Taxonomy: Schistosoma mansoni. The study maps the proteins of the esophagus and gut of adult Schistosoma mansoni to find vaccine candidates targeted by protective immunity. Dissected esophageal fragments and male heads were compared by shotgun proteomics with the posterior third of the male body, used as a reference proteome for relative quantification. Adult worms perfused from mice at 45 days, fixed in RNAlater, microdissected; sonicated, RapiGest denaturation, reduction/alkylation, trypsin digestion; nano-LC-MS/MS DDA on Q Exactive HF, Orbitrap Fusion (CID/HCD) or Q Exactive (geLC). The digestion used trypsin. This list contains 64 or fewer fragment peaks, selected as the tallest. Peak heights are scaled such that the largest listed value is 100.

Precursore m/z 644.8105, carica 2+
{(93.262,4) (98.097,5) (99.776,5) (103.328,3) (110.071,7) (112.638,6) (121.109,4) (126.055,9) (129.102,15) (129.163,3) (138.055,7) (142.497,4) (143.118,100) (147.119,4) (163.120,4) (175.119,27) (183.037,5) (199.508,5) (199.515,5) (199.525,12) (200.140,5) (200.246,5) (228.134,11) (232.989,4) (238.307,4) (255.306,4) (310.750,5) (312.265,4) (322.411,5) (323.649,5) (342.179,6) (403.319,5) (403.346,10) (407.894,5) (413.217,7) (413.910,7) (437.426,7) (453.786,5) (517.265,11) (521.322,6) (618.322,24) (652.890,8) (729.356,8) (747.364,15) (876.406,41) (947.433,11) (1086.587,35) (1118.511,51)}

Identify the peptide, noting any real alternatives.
{"(cam)-LGNAEEVSQER": "very likely"}

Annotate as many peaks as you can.
y1 at 175.119; y5 at 618.322; y6 at 747.364; y7 at 876.406; y8 at 947.433; y10 at 1118.511; b2 at 228.134; b3 at 342.179; b4 at 413.217; y6-H2O at 729.356; a1 at 143.118; a2 at 200.140